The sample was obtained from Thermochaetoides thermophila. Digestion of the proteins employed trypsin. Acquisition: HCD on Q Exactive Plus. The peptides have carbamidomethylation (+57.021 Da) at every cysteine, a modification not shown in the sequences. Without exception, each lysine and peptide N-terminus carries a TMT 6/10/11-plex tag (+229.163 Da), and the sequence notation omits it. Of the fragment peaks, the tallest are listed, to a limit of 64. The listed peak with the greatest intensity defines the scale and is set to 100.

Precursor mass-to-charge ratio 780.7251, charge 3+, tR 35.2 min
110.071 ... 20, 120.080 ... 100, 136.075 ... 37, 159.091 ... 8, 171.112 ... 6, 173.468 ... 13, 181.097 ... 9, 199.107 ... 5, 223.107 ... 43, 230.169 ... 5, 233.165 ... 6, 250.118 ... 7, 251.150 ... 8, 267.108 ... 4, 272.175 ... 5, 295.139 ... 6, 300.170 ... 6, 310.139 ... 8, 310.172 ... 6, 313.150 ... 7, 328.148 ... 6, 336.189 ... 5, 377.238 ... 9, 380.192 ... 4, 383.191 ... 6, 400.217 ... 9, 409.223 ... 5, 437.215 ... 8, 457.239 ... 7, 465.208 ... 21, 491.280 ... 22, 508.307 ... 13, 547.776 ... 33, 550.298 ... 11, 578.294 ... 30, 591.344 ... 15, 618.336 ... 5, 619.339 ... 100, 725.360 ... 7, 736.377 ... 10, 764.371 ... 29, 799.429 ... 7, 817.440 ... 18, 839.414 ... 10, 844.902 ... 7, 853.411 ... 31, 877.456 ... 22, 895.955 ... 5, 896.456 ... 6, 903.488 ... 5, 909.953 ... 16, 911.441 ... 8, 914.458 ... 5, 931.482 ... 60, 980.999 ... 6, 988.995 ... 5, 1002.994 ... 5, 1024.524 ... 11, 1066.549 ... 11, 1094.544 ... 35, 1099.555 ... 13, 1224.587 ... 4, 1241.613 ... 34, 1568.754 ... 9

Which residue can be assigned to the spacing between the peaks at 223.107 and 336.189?
The gap amounts to 113.082; the matching residue is leucine or isoleucine (L/I) at residue mass 113.084.

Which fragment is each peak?
619.339: b3; 120.080: imm. F; 931.482: b6; 223.107: y2; 136.075: imm. Y; 1094.544: b7; 1241.613: b8; 853.411: b12++; 578.294: int(PTEHL); 764.371: int(PTEHLW); 491.280: b2; 465.208: int(PTEH); 110.071: imm. H; 817.440: b5; 909.953: b13++; 591.344: a3; 1099.555: y9; 1066.549: a7; 1568.754: b11; 377.238: b1; 181.097: int(PT-H2O); 159.091: imm. W; 251.150: int(HL); 310.139: int(PTE-H2O); 844.902: b12-NH3++; 313.150: int(PTN); 799.429: b5-H2O; 328.148: int(PTE); 295.139: int(PTN-H2O); 171.112: int(PT-CO); 300.170: int(LW); 199.107: int(PT); 230.169: tag ion; 336.189: y3; 914.458: b6-NH3; 903.488: a6; 1002.994: b14++; 272.175: int(LW-CO); 380.192: int(EHL); 1224.587: b8-NH3; 267.108: int(EH)

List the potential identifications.
- FNQPTNYFPTEHLWIFG: 0.99

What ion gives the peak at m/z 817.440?
The peak at m/z 817.440 is assigned to b5, which represents the first 5 residues (FNQPT), charge 1+.

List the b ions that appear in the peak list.
b1, b2, b3, b5, b6, b7, b8, b11, b12, b13 and b14.

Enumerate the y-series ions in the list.
y2, y3 and y9.

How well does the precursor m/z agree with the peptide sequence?
Since the calculated m/z is 780.7265, the error works out to -1.8 ppm.